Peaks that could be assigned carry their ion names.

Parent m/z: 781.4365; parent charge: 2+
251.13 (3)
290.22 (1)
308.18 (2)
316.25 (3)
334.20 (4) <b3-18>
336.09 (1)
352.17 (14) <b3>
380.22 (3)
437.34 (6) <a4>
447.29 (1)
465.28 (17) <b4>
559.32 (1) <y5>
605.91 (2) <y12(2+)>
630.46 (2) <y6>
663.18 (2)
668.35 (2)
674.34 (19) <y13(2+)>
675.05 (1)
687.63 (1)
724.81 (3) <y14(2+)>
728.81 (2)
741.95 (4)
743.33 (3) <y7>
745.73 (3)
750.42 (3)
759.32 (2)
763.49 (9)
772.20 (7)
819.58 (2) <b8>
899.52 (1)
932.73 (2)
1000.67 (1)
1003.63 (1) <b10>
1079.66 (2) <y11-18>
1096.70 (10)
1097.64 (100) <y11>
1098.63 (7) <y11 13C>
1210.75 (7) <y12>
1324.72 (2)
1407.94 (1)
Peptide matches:
- ITHLPTGVIATSSEK[Label:13C(6)15N(2)] 99%
PTMs: a heavy SILAC label on K15 | Molecular formula: C62[13C]6H116N16[15N]2O23 | Precursor mass error: -1.2 ppm | Matched intensity: 74% | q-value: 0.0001 | Taxon: Staphylococcus aureus

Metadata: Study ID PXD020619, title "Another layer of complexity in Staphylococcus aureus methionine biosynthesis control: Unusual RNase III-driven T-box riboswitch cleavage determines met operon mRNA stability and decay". Sample source (organism): Staphylococcus aureus subsp. aureus str. Newman. The digest was prepared with trypsin. The fragments were produced by CID. MS2 resolution: low (0.5 m/z tolerance).